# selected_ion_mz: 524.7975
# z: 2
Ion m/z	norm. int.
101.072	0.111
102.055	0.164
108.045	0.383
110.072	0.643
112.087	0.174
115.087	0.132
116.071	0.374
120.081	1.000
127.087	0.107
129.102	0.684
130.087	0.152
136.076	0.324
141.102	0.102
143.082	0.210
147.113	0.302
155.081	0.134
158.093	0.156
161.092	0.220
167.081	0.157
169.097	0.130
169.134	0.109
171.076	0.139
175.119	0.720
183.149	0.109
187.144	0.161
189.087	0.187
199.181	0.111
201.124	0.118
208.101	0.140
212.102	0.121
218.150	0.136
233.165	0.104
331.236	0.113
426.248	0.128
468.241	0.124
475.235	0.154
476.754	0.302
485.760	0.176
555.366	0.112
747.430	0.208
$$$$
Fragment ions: y1 (147.11), y2 (218.15), y3 (331.24), y7 (747.43), b2 (189.09), y1-H2O (129.10), y1-NH3 (130.09), y2-NH3 (201.12), b2-H2O (171.08), a2 (161.09)
Call: STLTDSLLAK
Certainty: 99%
Other contenders: nothing close
Mods: none
Chemical formula: C45H81N11O17
Backbone bonds with an ion: 5 of 9
Neutral mass: 1047.580 Da

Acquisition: The sample comes from Neurospora crassa. Sample conditions: strain: FGSC 2489; genotype: wild type; medium: Vogel's salts, pre-grown on 2% sucrose; treatment: D-glucose; dose: 2 mM; time: 2 minute; extract: IMAC phosphopeptide enrichment. Digestion: trypsin. The instrument in this experiment was Q Exactive.